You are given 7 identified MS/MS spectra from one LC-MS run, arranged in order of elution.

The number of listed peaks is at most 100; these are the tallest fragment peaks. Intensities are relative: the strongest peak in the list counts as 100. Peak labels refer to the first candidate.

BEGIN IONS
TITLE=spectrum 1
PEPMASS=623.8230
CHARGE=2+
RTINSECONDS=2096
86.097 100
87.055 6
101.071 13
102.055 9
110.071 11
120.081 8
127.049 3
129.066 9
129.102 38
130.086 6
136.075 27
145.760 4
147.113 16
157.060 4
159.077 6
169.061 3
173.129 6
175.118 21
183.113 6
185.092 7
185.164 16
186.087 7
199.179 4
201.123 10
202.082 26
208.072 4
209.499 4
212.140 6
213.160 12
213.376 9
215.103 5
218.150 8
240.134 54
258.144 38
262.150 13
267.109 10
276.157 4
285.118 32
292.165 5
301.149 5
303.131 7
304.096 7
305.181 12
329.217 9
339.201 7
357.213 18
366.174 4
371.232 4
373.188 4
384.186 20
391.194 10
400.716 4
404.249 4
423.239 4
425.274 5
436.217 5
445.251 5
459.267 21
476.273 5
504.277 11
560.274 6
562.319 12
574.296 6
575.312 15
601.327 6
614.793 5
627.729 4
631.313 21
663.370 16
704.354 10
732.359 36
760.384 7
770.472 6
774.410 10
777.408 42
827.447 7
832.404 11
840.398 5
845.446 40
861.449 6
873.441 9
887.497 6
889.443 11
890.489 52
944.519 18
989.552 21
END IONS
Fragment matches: 86.097 is immonium L/I, 845.446 is y8, 732.359 is y7, 285.118 is b3-H2O, 202.082 is b2, 175.118 is y1, 459.267 is y4, 631.313 is y6, 384.186 is b4-H2O, 944.519 is y9, 303.131 is b3, 827.447 is y8-H2O, 574.296 is y5, 87.055 is a1
Top candidate: NSTVLTGN(deam)NLGR (confidence 95%)
Mass error: +0.1 ppm; Backbone bonds with an ion: 8 of 11

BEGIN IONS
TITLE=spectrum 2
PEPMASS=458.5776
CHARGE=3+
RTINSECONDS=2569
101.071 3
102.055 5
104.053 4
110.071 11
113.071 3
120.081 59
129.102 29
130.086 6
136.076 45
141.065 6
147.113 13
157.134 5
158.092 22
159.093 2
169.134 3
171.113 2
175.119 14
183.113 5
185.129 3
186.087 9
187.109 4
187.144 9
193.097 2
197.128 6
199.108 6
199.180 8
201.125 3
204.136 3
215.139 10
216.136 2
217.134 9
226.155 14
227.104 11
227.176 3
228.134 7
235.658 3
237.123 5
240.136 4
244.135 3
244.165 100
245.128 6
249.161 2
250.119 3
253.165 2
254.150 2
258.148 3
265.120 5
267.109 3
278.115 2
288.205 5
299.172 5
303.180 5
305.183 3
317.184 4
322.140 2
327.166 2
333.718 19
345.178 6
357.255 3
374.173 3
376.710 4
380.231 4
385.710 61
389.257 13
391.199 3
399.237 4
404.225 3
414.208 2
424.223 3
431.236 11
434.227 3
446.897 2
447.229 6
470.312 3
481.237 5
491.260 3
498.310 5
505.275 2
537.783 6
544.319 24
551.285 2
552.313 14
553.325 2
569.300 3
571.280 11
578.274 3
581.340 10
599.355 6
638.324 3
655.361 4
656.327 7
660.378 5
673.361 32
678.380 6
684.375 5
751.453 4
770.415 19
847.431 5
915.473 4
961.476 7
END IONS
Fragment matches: 136.076 is immonium Y, 129.102 is y1-H2O, 158.092 is a2, 147.113 is y1, 110.071 is immonium H, 571.280 is y5, 186.087 is b2, 961.476 is y8, 130.086 is y1-NH3, 537.783 is y9++, 299.172 is b3, 481.237 is y8++, 847.431 is y7, 102.055 is immonium E, 684.375 is y6, 187.109 is y2-NH3, 204.136 is y2, 305.183 is y3, 434.227 is y4, 424.223 is y7++
Top candidate: NAILNYIHETGK via the M+1 peak (confidence 99%)
Backbone bonds with an ion: 10 of 11

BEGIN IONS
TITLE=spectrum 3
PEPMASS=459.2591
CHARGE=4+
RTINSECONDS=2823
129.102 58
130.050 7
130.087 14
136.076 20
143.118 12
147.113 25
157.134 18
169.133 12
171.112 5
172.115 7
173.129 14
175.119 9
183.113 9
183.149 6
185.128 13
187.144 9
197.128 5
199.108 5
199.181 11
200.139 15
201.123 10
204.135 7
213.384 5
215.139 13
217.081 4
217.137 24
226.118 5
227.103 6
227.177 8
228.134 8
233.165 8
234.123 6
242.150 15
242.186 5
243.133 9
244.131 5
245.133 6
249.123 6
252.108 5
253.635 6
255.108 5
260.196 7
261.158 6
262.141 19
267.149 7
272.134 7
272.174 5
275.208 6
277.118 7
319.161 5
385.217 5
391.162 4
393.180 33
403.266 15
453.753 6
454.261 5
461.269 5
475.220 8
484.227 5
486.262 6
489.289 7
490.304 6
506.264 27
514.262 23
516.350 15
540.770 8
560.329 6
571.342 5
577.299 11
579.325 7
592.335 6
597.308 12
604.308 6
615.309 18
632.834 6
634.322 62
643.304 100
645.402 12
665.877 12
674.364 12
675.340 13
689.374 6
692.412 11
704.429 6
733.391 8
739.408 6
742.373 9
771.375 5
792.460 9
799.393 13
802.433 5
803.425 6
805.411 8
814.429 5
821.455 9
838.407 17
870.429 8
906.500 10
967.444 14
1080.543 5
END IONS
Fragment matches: 129.102 is y1-H2O, 147.113 is y1, 403.266 is y4, 516.350 is y5, 130.087 is y1-NH3, 906.500 is y8, 792.460 is y7, 453.753 is y8++, 275.208 is y2, 571.342 is b5, 814.429 is b7, 242.186 is b2
Top candidate: LKTDLENINFEIGAKK via the M+1 peak (confidence 90%)
Backbone bonds with an ion: 9 of 15

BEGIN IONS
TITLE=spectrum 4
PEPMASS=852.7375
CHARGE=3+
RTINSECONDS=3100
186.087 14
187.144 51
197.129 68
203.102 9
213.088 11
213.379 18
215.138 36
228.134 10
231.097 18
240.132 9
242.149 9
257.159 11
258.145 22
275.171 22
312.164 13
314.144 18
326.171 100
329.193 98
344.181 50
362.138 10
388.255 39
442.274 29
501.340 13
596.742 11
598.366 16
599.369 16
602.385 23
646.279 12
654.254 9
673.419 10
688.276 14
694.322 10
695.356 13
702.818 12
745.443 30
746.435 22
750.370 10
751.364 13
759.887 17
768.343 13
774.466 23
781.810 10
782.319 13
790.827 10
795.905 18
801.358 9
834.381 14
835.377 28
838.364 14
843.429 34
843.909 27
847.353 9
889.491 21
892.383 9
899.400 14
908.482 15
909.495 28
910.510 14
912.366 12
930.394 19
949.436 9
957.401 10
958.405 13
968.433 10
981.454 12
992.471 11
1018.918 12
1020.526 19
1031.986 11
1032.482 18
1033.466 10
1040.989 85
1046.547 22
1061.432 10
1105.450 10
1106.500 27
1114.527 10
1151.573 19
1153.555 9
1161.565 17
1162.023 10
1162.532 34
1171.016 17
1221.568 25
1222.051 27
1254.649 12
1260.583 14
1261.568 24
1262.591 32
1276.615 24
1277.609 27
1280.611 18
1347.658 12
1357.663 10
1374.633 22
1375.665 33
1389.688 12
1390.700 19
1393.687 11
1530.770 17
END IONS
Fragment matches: 326.171 is b3-H2O, 1040.989 is y18++, 197.129 is b2-H2O, 187.144 is a2, 344.181 is b3, 388.255 is y3, 215.138 is b2, 1162.532 is y20-NH3++, 1262.591 is y11-H2O, 1106.500 is y19++, 1221.568 is y21++, 774.466 is y7, 602.385 is y5, 275.171 is y2, 258.145 is y2-NH3, 889.491 is y8, 1151.573 is y10, 1020.526 is y9, 231.097 is internal TE, 1032.482 is y18-NH3++, 1280.611 is y11, 1530.770 is y13, 1171.016 is y20++, 688.276 is internal PSNHDH, 768.343 is b13++, 501.340 is y4, 702.818 is b12++, 1018.918 is b18-H2O++, 213.088 is internal TE-H2O, 992.471 is y17++, 1393.687 is y12, 1031.986 is y18-H2O++, 257.159 is y2-H2O, 673.419 is y6, 1162.023 is y20-H2O++, 362.138 is internal TEM, 242.149 is internal LQ, 892.383 is b8-H2O, 203.102 is internal TE-CO
Top candidate: ITEMPSNHDHLEMMDTATILQK via the M+1 peak (confidence 99%)
Backbone bonds with an ion: 17 of 21

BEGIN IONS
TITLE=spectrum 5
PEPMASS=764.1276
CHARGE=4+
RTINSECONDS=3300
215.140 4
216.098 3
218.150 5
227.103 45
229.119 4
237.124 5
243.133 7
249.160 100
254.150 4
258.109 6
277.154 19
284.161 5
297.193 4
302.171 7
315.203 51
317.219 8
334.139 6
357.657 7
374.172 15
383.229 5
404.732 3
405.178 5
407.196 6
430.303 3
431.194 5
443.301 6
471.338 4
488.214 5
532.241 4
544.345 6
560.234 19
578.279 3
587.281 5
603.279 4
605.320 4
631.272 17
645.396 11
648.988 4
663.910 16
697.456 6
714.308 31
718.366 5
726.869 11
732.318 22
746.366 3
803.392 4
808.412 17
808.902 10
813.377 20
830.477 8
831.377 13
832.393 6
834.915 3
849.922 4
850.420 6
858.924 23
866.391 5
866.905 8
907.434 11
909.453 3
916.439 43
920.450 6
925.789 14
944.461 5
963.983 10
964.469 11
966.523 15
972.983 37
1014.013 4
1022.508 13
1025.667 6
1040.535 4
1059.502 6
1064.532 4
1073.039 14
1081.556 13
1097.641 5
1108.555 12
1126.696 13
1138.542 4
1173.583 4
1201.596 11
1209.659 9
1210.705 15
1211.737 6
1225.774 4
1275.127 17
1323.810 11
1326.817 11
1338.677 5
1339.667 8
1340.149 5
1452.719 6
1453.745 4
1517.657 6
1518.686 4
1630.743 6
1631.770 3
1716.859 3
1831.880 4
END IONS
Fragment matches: 249.160 is a2, 315.203 is y3, 227.103 is internal PE, 916.439 is y16++, 972.983 is y17++, 858.924 is y15++, 277.154 is b2, 560.234 is internal PEFGE, 631.272 is internal PEFGEA, 1275.127 is y23++, 808.412 is y14++, 374.172 is internal PEF, 966.523 is y9, 925.789 is y25+++, 1073.039 is y19++, 1022.508 is y18++, 1081.556 is y10, 1108.555 is y20++, 1201.596 is y22++, 645.396 is y6, 907.434 is b8, 726.869 is y13++, 964.469 is y17-NH3++, 963.983 is y17-H2O++, 1209.659 is y11, 1339.667 is y24++, 443.301 is y4, 544.345 is y5, 850.420 is y23+++, 334.139 is internal EFG, 1452.719 is y13, 258.109 is internal GEA, 1338.677 is y12, 718.366 is y13-NH3++, 431.194 is internal PEFG, 218.150 is y2, 405.178 is internal FGEA, 1064.532 is y10-NH3, 297.193 is y3-H2O, 229.119 is internal LD, 1014.013 is y18-NH3++, 1831.880 is y16, 648.988 is y17+++, 605.320 is y11++, 849.922 is y15-H2O++, 1716.859 is y15, 404.732 is y7++
Top candidate: YIPEFGEATVLDTYNEKDGTYTTKPAK via the M+2 peak (confidence 99%)
Backbone bonds with an ion: 22 of 26

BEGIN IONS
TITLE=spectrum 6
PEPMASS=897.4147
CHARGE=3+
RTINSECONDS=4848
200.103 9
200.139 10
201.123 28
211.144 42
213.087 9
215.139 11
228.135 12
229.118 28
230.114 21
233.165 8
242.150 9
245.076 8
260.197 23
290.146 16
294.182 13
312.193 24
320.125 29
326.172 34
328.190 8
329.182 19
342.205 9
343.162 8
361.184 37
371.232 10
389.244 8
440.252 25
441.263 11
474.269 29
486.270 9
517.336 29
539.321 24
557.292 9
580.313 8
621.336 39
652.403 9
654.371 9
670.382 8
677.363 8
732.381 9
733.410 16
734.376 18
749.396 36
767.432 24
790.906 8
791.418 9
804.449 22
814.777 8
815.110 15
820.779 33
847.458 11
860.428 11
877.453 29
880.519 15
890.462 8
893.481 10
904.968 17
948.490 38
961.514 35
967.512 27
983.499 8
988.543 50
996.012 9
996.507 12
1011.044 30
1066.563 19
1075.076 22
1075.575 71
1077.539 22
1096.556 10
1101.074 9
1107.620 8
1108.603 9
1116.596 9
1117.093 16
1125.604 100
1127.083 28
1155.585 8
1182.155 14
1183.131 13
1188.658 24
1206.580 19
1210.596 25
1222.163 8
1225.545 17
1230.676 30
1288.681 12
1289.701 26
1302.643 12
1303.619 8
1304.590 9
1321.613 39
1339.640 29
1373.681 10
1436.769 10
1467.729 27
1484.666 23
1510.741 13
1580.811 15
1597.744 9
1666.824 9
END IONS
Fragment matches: 621.336 is y5, 1321.613 is y11, 948.490 is y8, 361.184 is y3, 749.396 is y6, 877.453 is y7, 474.269 is y4, 320.125 is b3, 1484.666 is y12, 1077.539 is y9, 1206.580 is y10, 290.146 is y2, 860.428 is y7-NH3, 1597.744 is y13
Top candidate: GDFIEETTAQLYDEEAQQFLADR via the M+1 peak (confidence 98%)
Backbone bonds with an ion: 13 of 22

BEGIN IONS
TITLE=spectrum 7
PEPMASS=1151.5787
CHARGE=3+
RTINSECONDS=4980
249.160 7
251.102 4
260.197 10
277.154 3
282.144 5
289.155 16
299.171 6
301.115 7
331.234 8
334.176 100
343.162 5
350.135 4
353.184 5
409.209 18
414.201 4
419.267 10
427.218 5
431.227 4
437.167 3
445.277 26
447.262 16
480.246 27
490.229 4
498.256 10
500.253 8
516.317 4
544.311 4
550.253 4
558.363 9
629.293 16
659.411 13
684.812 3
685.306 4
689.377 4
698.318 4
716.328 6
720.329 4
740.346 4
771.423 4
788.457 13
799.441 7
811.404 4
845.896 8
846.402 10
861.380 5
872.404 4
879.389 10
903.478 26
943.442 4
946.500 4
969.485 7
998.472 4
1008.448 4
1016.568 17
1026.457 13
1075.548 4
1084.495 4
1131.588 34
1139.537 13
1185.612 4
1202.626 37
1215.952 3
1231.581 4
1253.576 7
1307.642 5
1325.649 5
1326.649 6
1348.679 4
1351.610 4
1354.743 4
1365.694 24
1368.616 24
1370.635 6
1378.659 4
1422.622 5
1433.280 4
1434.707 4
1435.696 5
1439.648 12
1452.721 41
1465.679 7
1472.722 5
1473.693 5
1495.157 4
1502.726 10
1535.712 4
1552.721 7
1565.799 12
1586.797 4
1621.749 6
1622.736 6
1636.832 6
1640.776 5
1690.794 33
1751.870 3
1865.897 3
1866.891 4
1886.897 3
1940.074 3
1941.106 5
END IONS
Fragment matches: 334.176 is b3, 1452.721 is y13, 1202.626 is y11, 1131.588 is y10, 903.478 is y8, 445.277 is y4, 1365.694 is y12, 1016.568 is y9, 447.262 is b4, 629.293 is internal PPSAFE, 788.457 is y7, 659.411 is y6, 1565.799 is y14, 1502.726 is y27++, 260.197 is y2, 419.267 is a4, 558.363 is y5, 500.253 is internal PPSAF, 331.234 is y3, 249.160 is internal IY-CO, 799.441 is b8, 301.115 is internal NDA, 1636.832 is y15, 1326.649 is y23++, 299.171 is internal INA, 1472.722 is b13, 282.144 is internal PPS, 1325.649 is b12, 343.162 is internal LND, 353.184 is internal PPSA, 1435.696 is y13-NH3, 1307.642 is b12-H2O, 1640.776 is y29++, 946.500 is b9, 1866.891 is y17 M+1, 1348.679 is y12-NH3, 414.201 is internal LNDA, 1075.548 is b10, 771.423 is y7-NH3, 516.317 is a5, 544.311 is b5, 251.102 is internal SY, 490.229 is internal FLND, 1185.612 is y11-NH3, 1434.707 is y13-H2O, 350.135 is internal YAD, 1865.897 is y17, 1751.870 is y16, 437.167 is internal SYAD, 277.154 is internal IY
Top candidate: GIYLPPSAFESYFLNDALSYADLDETINALK via the M+2 peak (confidence 98%)
Backbone bonds with an ion: 25 of 30

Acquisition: Sample organism: Maribacter sp. MAR_2009_72. The study asks how particle-associated Maribacter strains degrade laminarin without a canonical polysaccharide utilization locus. Maribacter sp. MAR_2009_72 was grown on limiting casamino acids alone or with added laminarin, glucose or galactose, in triplicate cultures, and whole-cell proteomes were compared. The sample: strain: MAR_2009_72 (DSM 29384); material: cells; medium: HaHa_100V with 0.3 g/L casamino acids; treatment: galactose; dose: 2 g/L; time: harvest at OD600 0.25. The protease used was trypsin. The instrument in this experiment was Q Exactive HF; ions were fragmented by HCD.